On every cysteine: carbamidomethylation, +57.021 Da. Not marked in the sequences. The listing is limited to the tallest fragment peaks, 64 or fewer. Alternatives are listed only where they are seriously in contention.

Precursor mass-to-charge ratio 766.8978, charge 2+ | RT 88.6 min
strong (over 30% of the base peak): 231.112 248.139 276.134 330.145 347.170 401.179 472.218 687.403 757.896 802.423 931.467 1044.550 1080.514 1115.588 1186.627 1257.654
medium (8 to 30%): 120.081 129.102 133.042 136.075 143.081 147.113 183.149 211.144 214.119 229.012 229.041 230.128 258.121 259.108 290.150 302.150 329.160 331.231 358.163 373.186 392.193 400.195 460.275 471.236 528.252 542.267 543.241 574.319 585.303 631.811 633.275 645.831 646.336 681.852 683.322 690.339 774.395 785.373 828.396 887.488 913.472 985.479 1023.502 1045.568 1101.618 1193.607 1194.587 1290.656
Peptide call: QFAAALEDLNEAIK
ID confidence: 99%
Alternatives: none close
Modifications: none | Elemental formula: C68H109N17O23 | Error: -4.7 ppm | Matched intensity: 66% | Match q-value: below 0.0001 | Organism: Homo sapiens | Order taken from the database: Q1-F2, A12-I13
Ions assigned:
120.081  F immonium
129.102  y1-H2O
143.081  AA internal
147.113  y1
214.119  AAA internal
248.139  a2
258.121  b2-H2O
259.108  b2-NH3
276.134  b2
290.150  FAA internal
329.160  b3-H2O
330.145  b3-NH3
331.231  y3
347.170  b3
400.195  b4-H2O
401.179  b4-NH3
460.275  y4
471.236  b5-H2O
472.218  b5-NH3
574.319  y5
585.303  b6-NH3
687.403  y6
757.896  p-H2O++
802.423  y7
828.396  b8-H2O
913.472  y8-H2O
931.467  y8
1044.550  y9
1115.588  y10
1186.627  y11
1257.654  y12

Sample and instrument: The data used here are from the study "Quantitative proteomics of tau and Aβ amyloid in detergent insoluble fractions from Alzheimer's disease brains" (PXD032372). The sample was taken from Homo sapiens. Experimental condition: material: frontal cortex; clinical group: Alzheimer's disease. The enzyme used for digestion was trypsin. The fragmentation method was HCD, and the measurements were made on Orbitrap Eclipse.